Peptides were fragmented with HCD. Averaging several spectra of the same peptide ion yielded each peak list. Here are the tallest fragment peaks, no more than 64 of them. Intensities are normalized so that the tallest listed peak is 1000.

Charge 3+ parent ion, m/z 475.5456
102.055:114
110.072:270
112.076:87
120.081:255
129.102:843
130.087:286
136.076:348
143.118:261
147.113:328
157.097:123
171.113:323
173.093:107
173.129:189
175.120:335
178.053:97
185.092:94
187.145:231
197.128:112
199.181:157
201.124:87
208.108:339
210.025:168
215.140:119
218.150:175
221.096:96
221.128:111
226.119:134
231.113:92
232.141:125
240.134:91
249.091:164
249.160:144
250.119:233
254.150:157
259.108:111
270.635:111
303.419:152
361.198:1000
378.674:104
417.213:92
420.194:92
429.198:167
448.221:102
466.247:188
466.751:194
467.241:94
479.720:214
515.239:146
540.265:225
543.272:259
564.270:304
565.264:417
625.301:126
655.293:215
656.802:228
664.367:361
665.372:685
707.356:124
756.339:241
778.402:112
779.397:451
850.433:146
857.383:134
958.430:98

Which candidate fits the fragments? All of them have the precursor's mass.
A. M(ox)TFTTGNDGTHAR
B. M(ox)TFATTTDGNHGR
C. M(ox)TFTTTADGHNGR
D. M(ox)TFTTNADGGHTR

Result: B, M(ox)TFATTTDGNHGR.

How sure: almost certain
Assignments: [(110.07, "imm. H"), (120.08, "imm. F"), (175.12, "y1"), (185.09, "b2-CH4SO"), (221.10, "a2"), (232.14, "y2"), (249.09, "b2"), (270.64, "y5^2+"), (378.67, "y7^2+"), (420.19, "y8-H2O^2+"), (429.20, "y8^2+"), (479.72, "y9^2+"), (515.24, "y10^2+"), (540.27, "y5"), (655.29, "y6"), (756.34, "y7"), (857.38, "y8"), (958.43, "y9")]